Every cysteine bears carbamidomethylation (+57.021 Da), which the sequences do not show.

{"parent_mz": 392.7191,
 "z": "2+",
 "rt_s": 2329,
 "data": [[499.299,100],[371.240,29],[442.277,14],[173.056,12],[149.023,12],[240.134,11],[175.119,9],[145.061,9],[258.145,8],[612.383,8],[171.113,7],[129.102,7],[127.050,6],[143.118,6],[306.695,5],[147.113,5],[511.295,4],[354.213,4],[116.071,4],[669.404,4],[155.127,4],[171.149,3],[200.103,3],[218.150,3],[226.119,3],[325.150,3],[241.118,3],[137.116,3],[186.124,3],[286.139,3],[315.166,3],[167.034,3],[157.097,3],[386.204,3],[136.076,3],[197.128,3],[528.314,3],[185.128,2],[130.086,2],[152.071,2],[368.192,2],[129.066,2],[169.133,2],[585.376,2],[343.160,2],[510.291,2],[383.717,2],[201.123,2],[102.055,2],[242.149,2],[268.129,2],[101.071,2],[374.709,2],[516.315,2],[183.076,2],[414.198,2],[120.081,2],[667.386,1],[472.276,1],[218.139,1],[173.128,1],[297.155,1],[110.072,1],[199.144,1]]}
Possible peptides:
* N(deam)GLGAPVR, 99%
Formula: C33H57N11O11
Calculated monoisotopic mass: 783.4239 Da
Error: -0.3 ppm
Matched intensity: 68%
Taxon: Homo sapiens
Precursor neutral mass: 783.424 Da
Residues the ladder does not order: P6-V7
Assigned peaks: 175.119 [y1], 371.240 [y3], 442.277 [y4], 499.299 [y5], 612.383 [y6], 306.695 [y6(2+)], 669.404 [y7], 173.056 [b2], 286.139 [b3], 343.160 [b4], 414.198 [b5], 354.213 [y3-NH3], 268.129 [b3-H2O], 325.150 [b4-H2O], 145.061 [a2], 258.145 [a3], 315.166 [a4], 386.204 [a5], 383.717 [parent-H2O(2+)], 101.071 [int(GA-CO)], 129.066 [int(GA)], 143.118 [int(GL-CO)], 169.133 [int(PV-CO)], 171.113 [int(GL)], 197.128 [int(PV)], 226.119 [int(GAP)], 242.149 [int(LGA)]

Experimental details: The specimen is from Homo sapiens. The study asks how loss of mitochondrial DNA affects the whole cell by comparing rho0 cells with their parental osteosarcoma line 143B.TK-. Proteome, phosphoproteome and ubiquitinome were quantified by SILAC with label-swap replicates, so each run holds a mix of both cell lines. Targeted metabolomics by MRM was done alongside. Recorded for this sample: material: cells; strain: 143B.TK- and its rho0 derivative (mixed); method: SILAC labelling, Q Exactive; silac mix: rho0 cells versus parental 143B.TK- cells. Peptides were produced with trypsin as the protease. Fragmentation | HCD.